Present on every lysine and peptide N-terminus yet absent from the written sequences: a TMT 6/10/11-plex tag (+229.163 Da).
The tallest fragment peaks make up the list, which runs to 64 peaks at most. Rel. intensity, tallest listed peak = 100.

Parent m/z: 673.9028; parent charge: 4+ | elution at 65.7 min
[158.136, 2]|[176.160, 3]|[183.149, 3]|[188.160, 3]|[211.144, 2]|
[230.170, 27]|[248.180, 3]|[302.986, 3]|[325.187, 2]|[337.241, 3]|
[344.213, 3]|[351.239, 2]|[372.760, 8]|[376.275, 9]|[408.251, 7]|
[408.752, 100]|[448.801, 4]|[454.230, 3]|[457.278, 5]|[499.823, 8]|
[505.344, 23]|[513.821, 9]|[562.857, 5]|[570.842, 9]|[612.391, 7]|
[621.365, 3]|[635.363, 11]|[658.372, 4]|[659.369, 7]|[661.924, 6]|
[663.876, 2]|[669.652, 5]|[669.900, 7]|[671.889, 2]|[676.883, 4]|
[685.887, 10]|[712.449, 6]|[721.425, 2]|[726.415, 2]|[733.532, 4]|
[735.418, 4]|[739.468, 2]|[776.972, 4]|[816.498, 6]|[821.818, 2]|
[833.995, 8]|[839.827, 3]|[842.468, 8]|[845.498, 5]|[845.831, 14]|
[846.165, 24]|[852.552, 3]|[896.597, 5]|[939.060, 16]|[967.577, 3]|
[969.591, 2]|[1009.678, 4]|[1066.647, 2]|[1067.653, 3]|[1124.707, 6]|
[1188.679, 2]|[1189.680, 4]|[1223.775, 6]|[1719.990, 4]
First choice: NKDPLNETVVDLYKK 0.99
PTMs: only the fixed ones; Monoisotopic mass: 2691.5982 Da; Intensity explained: 71%; Bond coverage: 14 of 14; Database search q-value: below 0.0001; Protein match: Myosin-7 (MYH7, Q8MJU9); Position in protein: 597-611; Protein's organism: Equus caballus; Measured neutral mass: 2691.582 Da
Annotated peaks: 183.149 -> int. PL-CO; 211.144 -> int. PL; 230.170 -> whole tag; 325.187 -> int. PLN; 344.213 -> b1; 351.239 -> b2++; 376.275 -> y1; 408.752 -> b3++; 448.801 -> y3++; 454.230 -> int. PLNE; 457.278 -> b4++; 505.344 -> y4++; 513.821 -> b5++; 562.857 -> y5++; 570.842 -> b6++; 612.391 -> y6++; 635.363 -> b7++; 661.924 -> y7++; 669.652 -> prec-NH3++++; 669.900 -> prec-NH3++++ M+1; 676.883 -> b8-H2O++; 685.887 -> b8++; 712.449 -> y8++; 726.415 -> b9-H2O++; 733.532 -> y2; 735.418 -> b9++; 776.972 -> y9++; 816.498 -> b3; 833.995 -> y10++; 842.468 -> b11++; 896.597 -> y3; 939.060 -> y12++; 1009.678 -> y4; 1124.707 -> y5; 1223.775 -> y6

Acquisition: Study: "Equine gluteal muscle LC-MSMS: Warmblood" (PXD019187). Sample organism: Equus caballus. Snap-frozen gluteal muscle in RIPA buffer; FASP trypsin digest; C18 desalting; TMT10 labelling, pooled; OFFGEL fractionation into 12 fractions; EASY-nLC 1200 C18 nano-LC; Q Exactive HF-X, top 20 HCD. Sample conditions: strain: Warmblood; material: gluteus medius muscle; mixed groups: myofibrillar myopathy and control horses in one TMT10 set; extract: RIPA buffer protein extract, tryptic peptides. Enzyme used for proteolysis: trypsin.